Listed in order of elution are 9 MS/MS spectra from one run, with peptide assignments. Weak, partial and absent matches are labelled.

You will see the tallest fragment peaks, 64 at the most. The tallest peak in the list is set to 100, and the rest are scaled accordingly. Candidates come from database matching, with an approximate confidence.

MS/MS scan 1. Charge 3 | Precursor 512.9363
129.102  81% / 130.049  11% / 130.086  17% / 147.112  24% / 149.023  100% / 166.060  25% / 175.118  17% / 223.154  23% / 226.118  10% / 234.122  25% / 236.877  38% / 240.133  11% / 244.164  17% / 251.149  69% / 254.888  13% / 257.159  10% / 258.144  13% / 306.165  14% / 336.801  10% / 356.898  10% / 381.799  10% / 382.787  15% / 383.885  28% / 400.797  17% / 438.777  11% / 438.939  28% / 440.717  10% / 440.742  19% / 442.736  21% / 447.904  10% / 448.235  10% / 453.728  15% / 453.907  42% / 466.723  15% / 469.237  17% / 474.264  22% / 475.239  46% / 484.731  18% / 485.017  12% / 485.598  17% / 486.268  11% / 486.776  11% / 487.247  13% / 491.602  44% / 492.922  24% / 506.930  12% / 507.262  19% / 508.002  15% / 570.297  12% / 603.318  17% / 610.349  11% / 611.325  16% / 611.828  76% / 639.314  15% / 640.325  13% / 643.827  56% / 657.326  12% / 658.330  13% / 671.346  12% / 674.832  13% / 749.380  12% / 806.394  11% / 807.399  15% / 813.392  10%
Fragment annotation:
m/z 129.10: y1-H2O
m/z 130.09: y1-NH3
m/z 147.11: y1
m/z 223.15: a2
m/z 251.15: b2
m/z 257.16: y2-H2O
m/z 258.14: y2-NH3
m/z 306.17: y5 2+
m/z 474.26: y4
m/z 475.24: y12 3+
m/z 491.60: p-CH4SO 3+
m/z 506.93: p-H2O 3+
m/z 507.26: p-NH3 3+
m/z 611.33: y5
m/z 611.83: y11-CH4SO 2+
m/z 643.83: y11 2+
m/z 813.39: b7
Proposed peptide: LHSM[Oxidation]KE[Methyl]GIHAQQK
Conf.: very low
Close rivals: LHSM[Oxidation]K[Methyl]EGIHAQQK [very low]
The peaks do not settle the modification site.

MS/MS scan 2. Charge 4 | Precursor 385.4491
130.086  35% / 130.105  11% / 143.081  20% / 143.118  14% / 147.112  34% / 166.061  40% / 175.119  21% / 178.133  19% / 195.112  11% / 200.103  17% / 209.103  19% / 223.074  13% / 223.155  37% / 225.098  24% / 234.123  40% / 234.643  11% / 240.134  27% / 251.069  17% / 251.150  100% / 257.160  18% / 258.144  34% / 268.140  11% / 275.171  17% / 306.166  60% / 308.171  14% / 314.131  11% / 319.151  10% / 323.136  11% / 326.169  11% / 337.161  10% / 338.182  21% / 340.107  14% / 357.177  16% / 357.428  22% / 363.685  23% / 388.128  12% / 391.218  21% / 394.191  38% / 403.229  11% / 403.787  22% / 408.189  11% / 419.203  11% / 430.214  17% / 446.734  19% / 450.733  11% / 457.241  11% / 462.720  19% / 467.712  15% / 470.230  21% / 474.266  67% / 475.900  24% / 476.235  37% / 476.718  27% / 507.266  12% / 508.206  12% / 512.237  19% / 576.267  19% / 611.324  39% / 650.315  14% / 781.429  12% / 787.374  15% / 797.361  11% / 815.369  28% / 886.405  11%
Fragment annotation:
m/z 130.09: y1-NH3
m/z 147.11: y1
m/z 200.10: internal AQ
m/z 209.10: internal HA
m/z 223.07: internal SM[Dioxidation]-CO
m/z 223.16: a2
m/z 225.10: internal HS
m/z 251.07: internal SM[Dioxidation]
m/z 251.15: b2
m/z 257.16: y2-H2O
m/z 258.14: y2-NH3
m/z 275.17: y2
m/z 306.17: y5 2+
m/z 308.17: internal GIH
m/z 337.16: internal HAQ
m/z 338.18: b3
m/z 357.18: y12 4+
m/z 357.43: y12 4+ iso1
m/z 388.13: internal HSM[Dioxidation]
m/z 391.22: y7 2+
m/z 403.23: y3
m/z 408.19: b7 2+
m/z 430.21: y11 3+
m/z 446.73: y8-H2O 2+
m/z 457.24: y4-NH3
m/z 474.27: y4
m/z 475.90: y12 3+
m/z 476.24: y12 3+ iso1
m/z 508.21: internal SM[Dioxidation]KE
m/z 611.32: y5
m/z 781.43: y7
m/z 787.37: a7
m/z 797.36: b7-H2O
m/z 815.37: b7
Proposed peptide: LHSM[Dioxidation]KEGIHAQQK
Conf.: high

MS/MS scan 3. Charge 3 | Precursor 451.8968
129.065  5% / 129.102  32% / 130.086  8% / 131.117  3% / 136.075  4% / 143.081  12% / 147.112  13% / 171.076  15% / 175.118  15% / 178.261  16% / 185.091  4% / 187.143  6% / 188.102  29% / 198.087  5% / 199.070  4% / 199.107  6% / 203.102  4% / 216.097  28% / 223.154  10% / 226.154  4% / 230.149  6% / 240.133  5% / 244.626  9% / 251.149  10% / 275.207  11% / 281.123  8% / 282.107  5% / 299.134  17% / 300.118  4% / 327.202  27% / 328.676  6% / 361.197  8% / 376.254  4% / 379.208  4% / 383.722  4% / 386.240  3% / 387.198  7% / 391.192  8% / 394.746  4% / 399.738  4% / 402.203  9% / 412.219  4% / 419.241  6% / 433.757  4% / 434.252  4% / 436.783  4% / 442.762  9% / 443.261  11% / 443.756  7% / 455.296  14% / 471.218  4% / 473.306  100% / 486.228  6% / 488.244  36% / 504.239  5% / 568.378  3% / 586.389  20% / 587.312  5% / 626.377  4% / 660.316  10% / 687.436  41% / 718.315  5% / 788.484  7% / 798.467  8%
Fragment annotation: no ion series assigned
Proposed peptide: unknown

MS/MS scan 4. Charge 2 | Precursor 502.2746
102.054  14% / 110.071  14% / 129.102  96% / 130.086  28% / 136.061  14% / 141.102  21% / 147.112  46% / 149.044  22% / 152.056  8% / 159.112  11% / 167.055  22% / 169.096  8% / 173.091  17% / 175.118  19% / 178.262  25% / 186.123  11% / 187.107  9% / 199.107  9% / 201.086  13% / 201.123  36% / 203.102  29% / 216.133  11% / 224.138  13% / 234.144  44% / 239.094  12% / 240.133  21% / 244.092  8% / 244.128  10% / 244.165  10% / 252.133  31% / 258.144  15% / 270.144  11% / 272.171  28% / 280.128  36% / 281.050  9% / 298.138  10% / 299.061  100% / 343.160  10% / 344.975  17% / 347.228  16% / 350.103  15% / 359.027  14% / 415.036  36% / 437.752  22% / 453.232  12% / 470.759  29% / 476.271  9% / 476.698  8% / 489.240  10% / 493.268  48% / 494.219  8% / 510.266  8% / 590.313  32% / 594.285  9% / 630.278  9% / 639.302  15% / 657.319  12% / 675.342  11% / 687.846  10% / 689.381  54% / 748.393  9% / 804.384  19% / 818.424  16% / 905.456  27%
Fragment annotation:
m/z 102.05: a1
m/z 129.10: y1-H2O
m/z 130.09: y1-NH3
m/z 147.11: y1
m/z 216.13: y2-H2O
m/z 234.14: y2
m/z 298.14: b2-NH3
m/z 343.16: internal VNE
m/z 347.23: y3
m/z 437.75: y7 2+
m/z 476.27: y4
m/z 493.27: p-H2O 2+
m/z 510.27: b4-H2O
m/z 590.31: y5
m/z 639.30: b5-H2O
m/z 657.32: b5
m/z 689.38: y6
Proposed peptide: EK[Carbamidomethyl]VNELSK
Conf.: moderate

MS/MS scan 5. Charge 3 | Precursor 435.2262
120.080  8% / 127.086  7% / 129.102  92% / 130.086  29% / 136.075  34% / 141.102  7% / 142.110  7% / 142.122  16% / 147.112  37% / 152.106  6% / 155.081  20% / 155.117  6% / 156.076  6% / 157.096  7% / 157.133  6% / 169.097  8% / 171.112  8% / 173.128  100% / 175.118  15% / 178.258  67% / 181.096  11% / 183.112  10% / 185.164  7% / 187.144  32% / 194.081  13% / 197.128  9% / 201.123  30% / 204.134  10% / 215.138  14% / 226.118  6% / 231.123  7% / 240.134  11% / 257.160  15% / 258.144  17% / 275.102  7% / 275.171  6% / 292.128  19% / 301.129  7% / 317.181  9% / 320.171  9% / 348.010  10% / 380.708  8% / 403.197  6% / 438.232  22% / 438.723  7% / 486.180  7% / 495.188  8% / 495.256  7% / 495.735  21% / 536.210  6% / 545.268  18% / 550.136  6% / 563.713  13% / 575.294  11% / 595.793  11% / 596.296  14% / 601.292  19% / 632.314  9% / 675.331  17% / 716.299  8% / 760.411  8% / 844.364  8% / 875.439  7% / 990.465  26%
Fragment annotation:
m/z 129.10: y1-H2O
m/z 130.09: y1-NH3
m/z 136.08: Imm-Y
m/z 147.11: y1
m/z 187.14: a2
m/z 197.13: b2-H2O
m/z 215.14: b2
m/z 257.16: y2-H2O
m/z 258.14: y2-NH3
m/z 275.17: y2
m/z 380.71: y5 2+
m/z 438.23: y3
m/z 495.74: y7 2+
m/z 545.27: y8 2+
m/z 575.29: y4
m/z 595.79: y9 2+
m/z 596.30: y9 2+ iso1
m/z 760.41: y5
m/z 875.44: y6
m/z 990.47: y7
Proposed peptide: ITVDDK[Carbamidomethyl]HYQK
Conf.: low
Close rivals: ITVDDKH[Carbamidomethyl]YQK [very low]
The peaks do not settle the modification site.

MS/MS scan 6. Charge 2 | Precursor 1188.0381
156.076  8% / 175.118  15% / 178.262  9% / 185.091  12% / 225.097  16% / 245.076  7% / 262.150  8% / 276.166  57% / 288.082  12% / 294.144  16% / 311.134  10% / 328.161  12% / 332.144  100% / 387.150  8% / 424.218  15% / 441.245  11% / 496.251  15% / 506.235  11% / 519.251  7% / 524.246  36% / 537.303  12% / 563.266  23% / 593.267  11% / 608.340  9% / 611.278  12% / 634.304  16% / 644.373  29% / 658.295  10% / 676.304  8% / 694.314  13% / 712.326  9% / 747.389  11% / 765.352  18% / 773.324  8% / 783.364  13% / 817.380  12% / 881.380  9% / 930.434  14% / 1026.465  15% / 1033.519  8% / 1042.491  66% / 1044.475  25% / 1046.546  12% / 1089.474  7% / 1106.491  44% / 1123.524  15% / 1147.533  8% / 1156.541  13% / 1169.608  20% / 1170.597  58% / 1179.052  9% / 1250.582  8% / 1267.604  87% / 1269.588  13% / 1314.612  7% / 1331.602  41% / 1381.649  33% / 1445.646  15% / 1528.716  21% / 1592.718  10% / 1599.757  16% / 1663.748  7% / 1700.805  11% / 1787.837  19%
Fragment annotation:
m/z 175.12: y1
m/z 276.17: y2
m/z 496.25: a5
m/z 506.24: b5-H2O
m/z 519.25: y4
m/z 524.25: b5
m/z 593.27: b6-H2O
m/z 611.28: b6
m/z 694.31: b7-H2O
m/z 712.33: b7
m/z 765.35: b8-H2O
m/z 783.36: b8
m/z 817.38: y7-CH4SO
m/z 881.38: y7
m/z 930.43: b9
m/z 1026.47: b10-H2O
m/z 1042.49: y9-CH4SO
m/z 1044.48: b10
m/z 1106.49: y9
m/z 1123.52: b11-H2O
m/z 1267.60: y11-CH4SO
m/z 1269.59: b12
m/z 1331.60: y11
m/z 1381.65: y12-CH4SO
m/z 1445.65: y12
m/z 1528.72: y13-CH4SO
m/z 1592.72: y13
m/z 1599.76: y14-CH4SO
m/z 1663.75: y14
m/z 1700.81: y15-CH4SO
m/z 1787.84: y16-CH4SO
Proposed peptide: ASLN[Deamidated]HSTAFNPQPQSQM[Oxidation]QDTR
Conf.: high

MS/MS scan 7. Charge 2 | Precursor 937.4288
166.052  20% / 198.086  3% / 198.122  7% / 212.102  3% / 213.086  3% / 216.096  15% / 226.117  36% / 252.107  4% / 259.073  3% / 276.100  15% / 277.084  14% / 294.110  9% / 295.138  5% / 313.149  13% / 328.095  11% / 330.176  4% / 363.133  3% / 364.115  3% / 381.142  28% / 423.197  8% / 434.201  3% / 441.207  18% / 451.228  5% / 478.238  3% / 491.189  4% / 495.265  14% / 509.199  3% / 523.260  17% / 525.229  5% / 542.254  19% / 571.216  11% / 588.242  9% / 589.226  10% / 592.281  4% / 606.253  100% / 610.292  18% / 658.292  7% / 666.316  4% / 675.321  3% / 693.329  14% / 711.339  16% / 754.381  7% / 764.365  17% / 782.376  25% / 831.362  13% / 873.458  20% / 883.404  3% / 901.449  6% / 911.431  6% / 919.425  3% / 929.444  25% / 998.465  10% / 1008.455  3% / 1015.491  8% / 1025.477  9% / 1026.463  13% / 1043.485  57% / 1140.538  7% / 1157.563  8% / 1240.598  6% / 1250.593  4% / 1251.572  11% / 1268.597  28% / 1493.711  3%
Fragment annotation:
m/z 166.05: y1
m/z 198.09: internal QS-H2O
m/z 198.12: internal PQ-CO
m/z 212.10: internal NP
m/z 216.10: internal QS
m/z 226.12: internal PQ
m/z 252.11: internal NH
m/z 276.10: y2-H2O
m/z 277.08: y2-NH3
m/z 294.11: y2
m/z 295.14: internal PQS-H2O
m/z 313.15: internal PQS
m/z 363.13: y3-H2O
m/z 364.12: y3-NH3
m/z 381.14: y3
m/z 434.20: internal TAFN
m/z 441.21: internal QPQS
m/z 451.23: internal PQPQ
m/z 491.19: y4-H2O
m/z 495.27: a5
m/z 509.20: y4
m/z 523.26: b5
m/z 542.25: y5-CH4SO
m/z 588.24: y5-H2O
m/z 589.23: y5-NH3
m/z 592.28: b6-H2O
m/z 606.25: y5
m/z 610.29: b6
m/z 666.32: internal PQPQSQ
m/z 693.33: b7-H2O
m/z 711.34: b7
m/z 754.38: a8
m/z 764.37: b8-H2O
m/z 782.38: b8
m/z 831.36: y7
m/z 901.45: a9
m/z 911.43: b9-H2O
m/z 929.44: b9
m/z 1015.49: a10
m/z 1025.48: b10-H2O
m/z 1026.46: b10-NH3
m/z 1043.49: b10
m/z 1140.54: b11
m/z 1240.60: a12
m/z 1250.59: b12-H2O
m/z 1251.57: b12-NH3
m/z 1268.60: b12
m/z 1493.71: b14
Proposed peptide: ASLNHSTAFNPQPQSQM[Oxidation]
Conf.: very high

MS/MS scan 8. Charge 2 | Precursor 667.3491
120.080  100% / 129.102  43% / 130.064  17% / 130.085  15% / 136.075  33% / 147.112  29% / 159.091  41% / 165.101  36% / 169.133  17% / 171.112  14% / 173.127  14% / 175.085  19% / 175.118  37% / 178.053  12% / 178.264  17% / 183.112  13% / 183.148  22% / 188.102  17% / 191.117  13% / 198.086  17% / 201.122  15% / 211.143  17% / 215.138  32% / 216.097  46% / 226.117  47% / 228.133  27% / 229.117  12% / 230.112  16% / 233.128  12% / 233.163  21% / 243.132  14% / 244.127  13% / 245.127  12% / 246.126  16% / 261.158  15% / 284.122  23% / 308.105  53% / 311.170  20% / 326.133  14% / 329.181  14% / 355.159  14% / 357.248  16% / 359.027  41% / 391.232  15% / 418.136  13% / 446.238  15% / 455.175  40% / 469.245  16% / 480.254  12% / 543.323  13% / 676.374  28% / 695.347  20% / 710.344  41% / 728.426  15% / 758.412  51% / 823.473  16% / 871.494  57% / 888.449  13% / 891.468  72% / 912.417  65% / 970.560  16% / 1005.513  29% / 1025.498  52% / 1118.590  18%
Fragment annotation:
m/z 120.08: Imm-F
m/z 129.10: y1-H2O
m/z 130.09: y1-NH3
m/z 147.11: y1
m/z 159.09: Imm-W
m/z 188.10: a2
m/z 198.09: b2-H2O
m/z 216.10: b2
m/z 311.17: b3-H2O
m/z 329.18: b3
m/z 446.24: y7 2+
m/z 695.35: y5
m/z 891.47: y7
m/z 1005.51: y8
m/z 1118.59: y9
Proposed peptide: NTLNPVW[Oxidation]QAFK
Conf.: moderate

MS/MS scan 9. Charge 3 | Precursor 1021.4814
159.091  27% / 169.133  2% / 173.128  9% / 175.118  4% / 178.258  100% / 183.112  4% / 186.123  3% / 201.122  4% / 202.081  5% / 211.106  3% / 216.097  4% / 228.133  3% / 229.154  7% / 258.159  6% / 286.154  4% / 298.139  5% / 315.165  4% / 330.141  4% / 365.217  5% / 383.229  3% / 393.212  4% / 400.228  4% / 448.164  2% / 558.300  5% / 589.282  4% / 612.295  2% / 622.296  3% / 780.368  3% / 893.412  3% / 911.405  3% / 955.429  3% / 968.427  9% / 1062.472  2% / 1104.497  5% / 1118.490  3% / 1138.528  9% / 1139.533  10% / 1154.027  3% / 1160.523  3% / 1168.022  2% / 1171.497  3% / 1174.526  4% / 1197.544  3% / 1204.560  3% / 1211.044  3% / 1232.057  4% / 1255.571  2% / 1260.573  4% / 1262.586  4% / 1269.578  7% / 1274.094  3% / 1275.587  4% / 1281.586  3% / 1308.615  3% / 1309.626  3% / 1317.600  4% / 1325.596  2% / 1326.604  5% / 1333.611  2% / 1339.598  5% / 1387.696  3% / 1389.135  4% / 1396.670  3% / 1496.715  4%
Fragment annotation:
m/z 175.12: y1
m/z 258.16: y2-H2O
m/z 448.16: b3
m/z 622.30: y6
m/z 780.37: y8
m/z 911.41: y9
m/z 968.43: y10
m/z 1138.53: y12
m/z 1139.53: y12 iso1
m/z 1496.72: y16
Proposed peptide: M[Oxidation]HYPGAFTYSPTPVTSGIGIGMSAMGSATR selected as M+1
Conf.: high

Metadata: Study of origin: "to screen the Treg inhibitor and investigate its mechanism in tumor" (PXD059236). In terms of species, the sample is from Homo sapiens. Sample details: strain: HEK293T expressing RUNX1-Clu-Myc; genotype: overexpression of RUNX1-Clu-Myc; treatment: MG132 then Lanatoside C; dose: MG132 5 µM; time: MG132 1 h, then Lanatoside C 6 h. Cleavage enzyme: trypsin. Spectra were recorded on Orbitrap Fusion Lumos using HCD fragmentation.